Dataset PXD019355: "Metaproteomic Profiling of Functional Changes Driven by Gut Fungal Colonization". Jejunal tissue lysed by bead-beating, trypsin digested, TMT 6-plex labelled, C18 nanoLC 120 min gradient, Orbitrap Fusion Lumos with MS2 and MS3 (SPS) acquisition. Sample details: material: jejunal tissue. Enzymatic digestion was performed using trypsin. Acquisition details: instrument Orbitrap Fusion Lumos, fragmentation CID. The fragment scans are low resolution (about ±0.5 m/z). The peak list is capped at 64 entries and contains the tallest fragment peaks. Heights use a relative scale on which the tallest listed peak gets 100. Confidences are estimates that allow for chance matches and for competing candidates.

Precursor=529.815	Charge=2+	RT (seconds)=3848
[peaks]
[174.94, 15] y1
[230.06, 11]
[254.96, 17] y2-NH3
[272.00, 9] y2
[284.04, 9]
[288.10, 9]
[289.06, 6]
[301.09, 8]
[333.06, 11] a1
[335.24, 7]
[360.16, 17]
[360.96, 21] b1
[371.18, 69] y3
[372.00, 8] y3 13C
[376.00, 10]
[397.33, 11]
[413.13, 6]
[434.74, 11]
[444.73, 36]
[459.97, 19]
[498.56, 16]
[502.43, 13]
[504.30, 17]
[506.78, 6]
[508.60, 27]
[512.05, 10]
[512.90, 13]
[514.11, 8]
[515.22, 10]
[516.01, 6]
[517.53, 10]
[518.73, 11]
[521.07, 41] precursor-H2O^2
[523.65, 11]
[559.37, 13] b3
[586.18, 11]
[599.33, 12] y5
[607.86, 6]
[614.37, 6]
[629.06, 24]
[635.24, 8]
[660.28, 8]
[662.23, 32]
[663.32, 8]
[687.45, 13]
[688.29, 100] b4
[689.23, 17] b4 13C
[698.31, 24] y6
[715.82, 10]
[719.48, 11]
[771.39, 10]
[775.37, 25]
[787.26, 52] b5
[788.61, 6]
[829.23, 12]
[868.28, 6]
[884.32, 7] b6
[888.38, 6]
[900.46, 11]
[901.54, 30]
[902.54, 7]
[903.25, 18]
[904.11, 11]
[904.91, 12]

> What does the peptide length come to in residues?
Number of residues: 7.

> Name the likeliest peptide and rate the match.
[TMT6plex]-MVVEVPR - 98%

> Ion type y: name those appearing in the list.
y1, y2, y3, y5 and y6.

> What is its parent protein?
Inorganic pyrophosphatase (Ppa1, Q9D819), residues 46 to 52.

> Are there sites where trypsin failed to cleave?
Count: 0.